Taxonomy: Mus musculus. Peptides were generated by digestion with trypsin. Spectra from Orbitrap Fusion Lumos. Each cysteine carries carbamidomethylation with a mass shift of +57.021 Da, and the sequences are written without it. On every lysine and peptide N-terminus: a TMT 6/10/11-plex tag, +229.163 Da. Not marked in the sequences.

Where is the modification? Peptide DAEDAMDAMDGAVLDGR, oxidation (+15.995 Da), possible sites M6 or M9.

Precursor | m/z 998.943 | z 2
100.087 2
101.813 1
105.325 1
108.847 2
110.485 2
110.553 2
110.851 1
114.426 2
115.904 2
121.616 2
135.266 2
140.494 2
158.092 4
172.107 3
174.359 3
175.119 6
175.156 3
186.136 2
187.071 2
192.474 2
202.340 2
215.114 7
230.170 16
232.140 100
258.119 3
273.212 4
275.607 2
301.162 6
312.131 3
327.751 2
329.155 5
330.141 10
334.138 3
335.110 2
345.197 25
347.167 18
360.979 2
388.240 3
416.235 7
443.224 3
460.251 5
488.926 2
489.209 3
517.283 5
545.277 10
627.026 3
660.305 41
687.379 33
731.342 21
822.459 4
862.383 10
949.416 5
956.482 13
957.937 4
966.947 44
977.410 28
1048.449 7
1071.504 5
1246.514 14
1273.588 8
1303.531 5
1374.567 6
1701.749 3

Supporting ion data: b6 at 862.383, b7 at 977.410 and b8 at 1048.449. Fit: M9, not M6. Assigned site M9: DAEDAMDAM[Oxidation]DGAVLDGR.

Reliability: 99%
Ions assigned:
  232.14 y2
  966.95 precursor-CH4SO^2
  660.31 b4
  687.38 y7
  977.41 b7
  345.20 b1
  731.34 b5
  347.17 y3
  230.17 cleaved tag
  1246.51 b10-CH4SO
  956.48 y10-CH4SO
  545.28 b3
  330.14 y3-NH3
  862.38 b6
  1273.59 y13-CH4SO
  1048.45 b8
  416.24 b2
  215.11 y2-NH3
  175.12 y1
  1374.57 b12-CH4SO
  517.28 a3
  1303.53 b11-CH4SO
  1071.50 y11-CH4SO
  460.25 y4
  329.16 y3-H2O
  949.42 a7
  158.09 y1-NH3
  1701.75 b15-CH4SO
  388.24 a2
  443.22 y4-NH3
  187.07 int(DA)